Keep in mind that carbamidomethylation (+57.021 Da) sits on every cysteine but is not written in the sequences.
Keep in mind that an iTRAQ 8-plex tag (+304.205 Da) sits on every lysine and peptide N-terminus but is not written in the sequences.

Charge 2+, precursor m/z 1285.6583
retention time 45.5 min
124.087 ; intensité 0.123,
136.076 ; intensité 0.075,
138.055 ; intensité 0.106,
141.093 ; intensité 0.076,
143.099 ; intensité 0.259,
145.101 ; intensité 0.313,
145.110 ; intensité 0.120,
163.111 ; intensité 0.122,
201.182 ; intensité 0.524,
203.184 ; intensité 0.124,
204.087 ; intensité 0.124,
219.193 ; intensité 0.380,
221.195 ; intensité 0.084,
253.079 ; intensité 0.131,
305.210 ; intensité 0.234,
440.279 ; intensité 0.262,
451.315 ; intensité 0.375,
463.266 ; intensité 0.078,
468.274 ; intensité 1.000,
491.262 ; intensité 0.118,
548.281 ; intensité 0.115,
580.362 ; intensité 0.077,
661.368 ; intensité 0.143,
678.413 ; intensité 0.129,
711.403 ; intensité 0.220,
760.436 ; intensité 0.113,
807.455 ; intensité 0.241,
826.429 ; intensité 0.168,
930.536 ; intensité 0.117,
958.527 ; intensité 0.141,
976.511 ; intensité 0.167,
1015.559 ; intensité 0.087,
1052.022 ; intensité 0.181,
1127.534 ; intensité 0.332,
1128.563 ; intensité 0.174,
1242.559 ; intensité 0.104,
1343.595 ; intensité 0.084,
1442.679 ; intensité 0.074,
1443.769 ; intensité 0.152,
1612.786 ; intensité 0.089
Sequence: YPIEHGIITN(+0.98)WDDMEK (prob. 0.99)
Modified residues: deamidation on N10
Monoisotopic mass: 2569.2984 Da
Error: +1.4 ppm
Matched intensity: 45%
Bond coverage: 10 of 15
Observed mass: 2569.302 Da
Assignments: 136.08 -> imm(Y) | 440.28 -> a(1) | 451.32 -> y(1) | 468.27 -> b(1) | 580.36 -> y(2) | 678.41 -> b(3) | 711.40 -> y(3) | 807.46 -> b(4) | 826.43 -> y(4) | 1052.02 -> y(15)^2+ | 1127.53 -> y(6) | 1242.56 -> y(7) | 1343.60 -> y(8) | 1443.77 -> b(10)

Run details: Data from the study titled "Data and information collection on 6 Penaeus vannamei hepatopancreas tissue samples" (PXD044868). The sample was sourced from Penaeus vannamei. Sample details: material: hepatopancreas; treatment: white spot syndrome virus infection; time: 12 h post infection. Digestion: trypsin. Mass spectrometer: Q Exactive HF.